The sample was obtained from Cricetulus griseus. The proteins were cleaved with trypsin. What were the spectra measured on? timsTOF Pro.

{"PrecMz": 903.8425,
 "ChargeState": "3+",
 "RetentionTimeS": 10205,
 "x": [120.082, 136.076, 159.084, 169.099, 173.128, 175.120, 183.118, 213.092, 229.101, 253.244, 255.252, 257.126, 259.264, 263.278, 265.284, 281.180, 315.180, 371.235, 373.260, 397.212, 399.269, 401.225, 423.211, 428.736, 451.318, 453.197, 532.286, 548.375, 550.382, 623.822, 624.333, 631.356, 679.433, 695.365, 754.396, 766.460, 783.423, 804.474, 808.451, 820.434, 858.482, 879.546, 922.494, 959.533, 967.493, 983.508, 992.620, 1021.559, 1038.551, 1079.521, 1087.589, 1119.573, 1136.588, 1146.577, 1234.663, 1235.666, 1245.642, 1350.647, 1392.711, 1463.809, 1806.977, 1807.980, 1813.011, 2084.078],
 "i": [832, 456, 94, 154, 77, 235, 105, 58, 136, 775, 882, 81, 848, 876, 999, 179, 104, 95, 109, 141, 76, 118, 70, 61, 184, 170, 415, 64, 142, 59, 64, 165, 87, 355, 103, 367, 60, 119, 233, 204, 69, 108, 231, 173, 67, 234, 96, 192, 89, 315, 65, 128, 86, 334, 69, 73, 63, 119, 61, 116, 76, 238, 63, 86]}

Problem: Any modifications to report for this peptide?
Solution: Yes. Modification list: a TMTpro tag on the N-terminus and a TMTpro tag on K19.

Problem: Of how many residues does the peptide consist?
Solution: Residues: 19.

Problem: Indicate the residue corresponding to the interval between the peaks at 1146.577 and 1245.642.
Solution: The residue mass of valine (V) is 99.068, which matches the gap of 99.065.

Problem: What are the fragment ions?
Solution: 451.318 (y1 +K[TMTpro]), 550.382 (y2 +V), 679.433 (y3 +E), 766.460 (y4 +S), 879.546 (y5 +L), 992.620 (y6 +L), 754.396 (b5), 983.508 (b7 +TQ), 1146.577 (b8 +Y), 1245.642 (b9 +V), 1392.711 (b10 +F), 120.082 (immonium F), 136.076 (immonium Y)

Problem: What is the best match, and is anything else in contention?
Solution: [TMTpro]-SGTFGTQYVFPEVLLSEVK[TMTpro] (very high, 99%)

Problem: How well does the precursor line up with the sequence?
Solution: The computed m/z is 903.8380; the error is therefore +5.0 ppm.

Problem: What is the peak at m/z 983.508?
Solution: m/z 983.508 = b7; the first 7 residues (SGTFGTQ), charge 1+.